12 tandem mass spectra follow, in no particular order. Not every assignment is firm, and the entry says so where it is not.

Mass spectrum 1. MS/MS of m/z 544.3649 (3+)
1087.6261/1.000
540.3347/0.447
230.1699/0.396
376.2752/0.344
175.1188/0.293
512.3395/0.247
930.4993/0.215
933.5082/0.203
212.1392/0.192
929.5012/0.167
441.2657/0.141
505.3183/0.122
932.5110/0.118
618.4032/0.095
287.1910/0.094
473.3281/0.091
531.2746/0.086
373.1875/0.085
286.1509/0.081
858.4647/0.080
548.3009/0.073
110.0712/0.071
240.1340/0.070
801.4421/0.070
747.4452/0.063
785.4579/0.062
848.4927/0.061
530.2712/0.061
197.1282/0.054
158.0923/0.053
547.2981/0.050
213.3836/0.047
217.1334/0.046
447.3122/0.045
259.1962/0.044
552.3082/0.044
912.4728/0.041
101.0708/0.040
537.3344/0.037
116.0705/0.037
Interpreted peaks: -
Proposed peptide: unknown
Neutral mass: 1630.073 Da

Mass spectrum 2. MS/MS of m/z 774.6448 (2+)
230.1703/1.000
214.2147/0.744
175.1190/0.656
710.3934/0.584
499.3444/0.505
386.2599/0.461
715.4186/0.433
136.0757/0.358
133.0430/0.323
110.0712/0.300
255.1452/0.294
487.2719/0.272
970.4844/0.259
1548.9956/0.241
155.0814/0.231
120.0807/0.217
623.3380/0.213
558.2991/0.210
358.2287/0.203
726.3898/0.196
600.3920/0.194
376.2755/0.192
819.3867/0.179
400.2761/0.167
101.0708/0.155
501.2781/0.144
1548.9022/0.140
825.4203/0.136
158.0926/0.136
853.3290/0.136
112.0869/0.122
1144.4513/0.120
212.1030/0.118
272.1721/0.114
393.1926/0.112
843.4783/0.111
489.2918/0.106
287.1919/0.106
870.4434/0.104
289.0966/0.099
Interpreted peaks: -
Proposed peptide: no reliable match
Neutral mass: 1547.275 Da

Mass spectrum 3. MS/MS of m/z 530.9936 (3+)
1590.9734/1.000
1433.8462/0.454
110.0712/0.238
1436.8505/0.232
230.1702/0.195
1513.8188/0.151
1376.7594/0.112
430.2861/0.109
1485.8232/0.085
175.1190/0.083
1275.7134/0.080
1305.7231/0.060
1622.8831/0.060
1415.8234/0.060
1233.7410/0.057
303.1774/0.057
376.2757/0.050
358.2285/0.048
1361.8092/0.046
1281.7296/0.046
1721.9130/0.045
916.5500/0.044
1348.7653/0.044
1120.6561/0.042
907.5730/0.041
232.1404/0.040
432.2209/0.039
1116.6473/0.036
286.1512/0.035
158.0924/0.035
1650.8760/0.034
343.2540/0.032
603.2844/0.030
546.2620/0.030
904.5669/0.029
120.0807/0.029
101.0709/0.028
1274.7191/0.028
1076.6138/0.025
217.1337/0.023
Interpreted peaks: 1590.9734 -> precursor | 230.1702 -> intact tag | 1233.7410 -> y6 | 376.2757 -> y1 | 358.2285 -> b1 | 1120.6561 -> y5 | 101.0709 -> immonium Q
Proposed peptide: (+229.16)-QLEEEK(+229.16)K(+229.16) (prob. 20%); alternatively (+229.16)-QIEEEK(+229.16)K(+229.16) (prob. 20%); alternatively (+229.16)-QLEEK(+229.16)EK(+229.16) (prob. 15%)
Neutral mass: 1589.959 Da

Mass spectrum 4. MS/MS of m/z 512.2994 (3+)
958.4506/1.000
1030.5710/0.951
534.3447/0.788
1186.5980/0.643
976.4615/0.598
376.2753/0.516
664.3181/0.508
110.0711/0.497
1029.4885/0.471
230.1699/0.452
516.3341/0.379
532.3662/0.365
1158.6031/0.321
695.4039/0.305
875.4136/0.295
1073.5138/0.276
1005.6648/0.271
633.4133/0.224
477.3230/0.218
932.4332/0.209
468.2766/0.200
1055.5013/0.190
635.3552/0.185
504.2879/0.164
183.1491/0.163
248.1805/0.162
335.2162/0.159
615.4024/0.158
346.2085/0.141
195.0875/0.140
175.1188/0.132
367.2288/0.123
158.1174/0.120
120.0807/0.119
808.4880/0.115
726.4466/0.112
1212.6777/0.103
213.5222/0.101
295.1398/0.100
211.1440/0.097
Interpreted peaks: -
Proposed peptide: unassigned
Neutral mass: 1533.876 Da

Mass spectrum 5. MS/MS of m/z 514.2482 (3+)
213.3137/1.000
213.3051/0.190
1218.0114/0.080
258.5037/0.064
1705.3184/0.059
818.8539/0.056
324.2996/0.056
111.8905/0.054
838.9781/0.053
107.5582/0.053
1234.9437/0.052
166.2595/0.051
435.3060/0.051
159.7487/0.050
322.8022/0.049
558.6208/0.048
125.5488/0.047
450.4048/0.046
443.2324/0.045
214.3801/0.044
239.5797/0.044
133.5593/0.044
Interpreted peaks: -
Proposed peptide: no peptide assigned
Neutral mass: 1539.723 Da

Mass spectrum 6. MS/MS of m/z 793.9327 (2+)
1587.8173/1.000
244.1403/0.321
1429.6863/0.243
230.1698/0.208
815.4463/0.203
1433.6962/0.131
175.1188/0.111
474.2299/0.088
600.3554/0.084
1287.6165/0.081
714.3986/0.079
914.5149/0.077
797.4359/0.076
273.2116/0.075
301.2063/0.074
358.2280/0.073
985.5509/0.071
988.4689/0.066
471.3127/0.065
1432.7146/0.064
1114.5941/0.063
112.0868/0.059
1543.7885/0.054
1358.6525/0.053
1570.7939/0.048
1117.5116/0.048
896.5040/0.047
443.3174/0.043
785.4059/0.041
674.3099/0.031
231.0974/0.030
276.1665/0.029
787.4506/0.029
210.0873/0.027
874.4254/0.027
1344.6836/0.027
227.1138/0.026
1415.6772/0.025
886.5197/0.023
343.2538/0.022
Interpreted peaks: -
Proposed peptide: none found
Neutral mass: 1585.851 Da

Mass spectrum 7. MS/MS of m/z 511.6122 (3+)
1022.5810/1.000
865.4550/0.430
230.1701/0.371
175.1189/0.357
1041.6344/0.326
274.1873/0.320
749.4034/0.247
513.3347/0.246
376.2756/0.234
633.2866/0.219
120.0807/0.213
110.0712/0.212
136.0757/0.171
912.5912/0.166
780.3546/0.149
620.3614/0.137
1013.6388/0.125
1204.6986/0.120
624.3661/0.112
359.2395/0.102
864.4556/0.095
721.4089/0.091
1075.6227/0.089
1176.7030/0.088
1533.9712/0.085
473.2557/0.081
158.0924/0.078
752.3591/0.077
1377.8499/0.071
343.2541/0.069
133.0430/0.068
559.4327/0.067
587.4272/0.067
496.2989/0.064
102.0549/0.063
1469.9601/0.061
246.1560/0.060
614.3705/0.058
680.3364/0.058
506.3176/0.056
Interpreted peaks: -
Proposed peptide: no confident match
Neutral mass: 1531.815 Da

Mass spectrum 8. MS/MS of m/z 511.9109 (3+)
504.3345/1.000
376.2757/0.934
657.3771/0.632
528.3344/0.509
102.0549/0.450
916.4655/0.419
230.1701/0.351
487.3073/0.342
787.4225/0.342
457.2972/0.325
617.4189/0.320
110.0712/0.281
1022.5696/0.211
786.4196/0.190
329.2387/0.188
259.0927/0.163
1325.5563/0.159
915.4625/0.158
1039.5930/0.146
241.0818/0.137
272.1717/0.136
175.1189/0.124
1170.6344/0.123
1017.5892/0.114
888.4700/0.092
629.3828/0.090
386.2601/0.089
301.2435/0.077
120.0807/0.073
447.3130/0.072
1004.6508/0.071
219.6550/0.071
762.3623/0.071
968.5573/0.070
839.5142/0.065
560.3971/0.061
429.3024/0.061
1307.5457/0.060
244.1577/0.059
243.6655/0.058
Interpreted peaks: -
Proposed peptide: unassigned
Neutral mass: 1532.711 Da

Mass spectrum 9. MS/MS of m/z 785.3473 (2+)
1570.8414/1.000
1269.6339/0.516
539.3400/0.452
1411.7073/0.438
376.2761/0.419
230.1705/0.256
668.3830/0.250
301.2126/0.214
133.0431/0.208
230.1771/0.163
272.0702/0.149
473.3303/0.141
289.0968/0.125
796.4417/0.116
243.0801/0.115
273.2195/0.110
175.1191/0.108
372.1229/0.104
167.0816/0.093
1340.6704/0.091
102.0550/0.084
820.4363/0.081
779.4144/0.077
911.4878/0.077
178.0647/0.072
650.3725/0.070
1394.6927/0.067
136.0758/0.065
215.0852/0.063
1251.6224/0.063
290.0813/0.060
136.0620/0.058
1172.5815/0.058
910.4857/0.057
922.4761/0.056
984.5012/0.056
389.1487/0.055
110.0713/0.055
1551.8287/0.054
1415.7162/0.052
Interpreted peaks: -
Proposed peptide: unknown
Neutral mass: 1568.680 Da

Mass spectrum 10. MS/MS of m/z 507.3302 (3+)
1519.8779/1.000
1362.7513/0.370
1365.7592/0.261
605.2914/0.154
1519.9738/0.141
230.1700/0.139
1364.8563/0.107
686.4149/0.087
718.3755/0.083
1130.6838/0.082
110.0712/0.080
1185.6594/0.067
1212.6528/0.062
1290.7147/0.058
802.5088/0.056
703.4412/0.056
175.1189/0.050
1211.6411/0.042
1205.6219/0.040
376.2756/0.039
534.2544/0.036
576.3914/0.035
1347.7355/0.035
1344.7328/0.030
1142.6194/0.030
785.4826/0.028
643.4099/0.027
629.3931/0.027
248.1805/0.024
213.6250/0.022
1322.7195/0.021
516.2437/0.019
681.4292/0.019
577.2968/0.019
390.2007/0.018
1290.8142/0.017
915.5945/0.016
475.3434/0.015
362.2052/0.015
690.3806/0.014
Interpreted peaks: 1519.9738 -> precursor | 230.1700 -> intact tag | 376.2756 -> y1
Proposed peptide: (+229.16)-LK(+229.16)QQSTK(+229.16) (prob. 20%); alternatively (+229.16)-LAASTK(+229.16)GGK(+229.16) (prob. 5%)
Neutral mass: 1518.969 Da

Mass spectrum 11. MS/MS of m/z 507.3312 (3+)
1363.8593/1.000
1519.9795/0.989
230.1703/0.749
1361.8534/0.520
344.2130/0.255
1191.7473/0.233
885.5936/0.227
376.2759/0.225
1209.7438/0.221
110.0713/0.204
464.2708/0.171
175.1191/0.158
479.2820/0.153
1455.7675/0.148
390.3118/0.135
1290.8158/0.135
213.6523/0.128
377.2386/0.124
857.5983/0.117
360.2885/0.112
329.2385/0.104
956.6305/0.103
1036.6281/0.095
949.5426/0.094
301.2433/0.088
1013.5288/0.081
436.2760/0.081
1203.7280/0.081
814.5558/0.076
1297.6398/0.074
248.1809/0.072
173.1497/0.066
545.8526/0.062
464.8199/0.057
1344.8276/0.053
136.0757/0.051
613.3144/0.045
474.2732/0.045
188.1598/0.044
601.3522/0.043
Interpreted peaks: 1519.9795 -> precursor | 230.1703 -> intact tag | 1191.7473 -> y7 | 376.2759 -> y1 | 329.2385 -> b1 | 301.2433 -> a1 | 545.8526 -> y6++ | 601.3522 -> b4
Proposed peptide: (+229.16)-VTGNVSK(+229.16)K(+229.16) (prob. 80%)
Neutral mass: 1518.972 Da

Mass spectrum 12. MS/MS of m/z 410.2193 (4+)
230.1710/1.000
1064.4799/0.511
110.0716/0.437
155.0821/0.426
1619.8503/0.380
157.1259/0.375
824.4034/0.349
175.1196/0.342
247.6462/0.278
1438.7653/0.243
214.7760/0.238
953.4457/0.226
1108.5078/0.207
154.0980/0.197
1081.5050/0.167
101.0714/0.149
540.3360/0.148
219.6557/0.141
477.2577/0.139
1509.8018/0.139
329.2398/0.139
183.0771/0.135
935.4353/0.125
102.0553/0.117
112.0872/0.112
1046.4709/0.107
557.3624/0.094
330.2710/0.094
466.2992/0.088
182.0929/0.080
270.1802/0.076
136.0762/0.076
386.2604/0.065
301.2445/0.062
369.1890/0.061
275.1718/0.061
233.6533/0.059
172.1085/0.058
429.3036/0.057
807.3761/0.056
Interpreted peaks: -
Proposed peptide: no reliable match
Neutral mass: 1636.848 Da

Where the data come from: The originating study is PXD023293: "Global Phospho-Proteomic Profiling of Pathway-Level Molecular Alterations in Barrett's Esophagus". Sampled organism(s): Homo sapiens. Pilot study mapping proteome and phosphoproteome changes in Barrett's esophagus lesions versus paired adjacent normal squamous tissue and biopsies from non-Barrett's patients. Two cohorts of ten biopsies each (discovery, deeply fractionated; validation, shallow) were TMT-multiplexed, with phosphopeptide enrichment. The protease here was trypsin. MS used: Q Exactive HF-X. Multiply charged fragments may be listed at their singly charged m/z, since the data were charge-deconvoluted.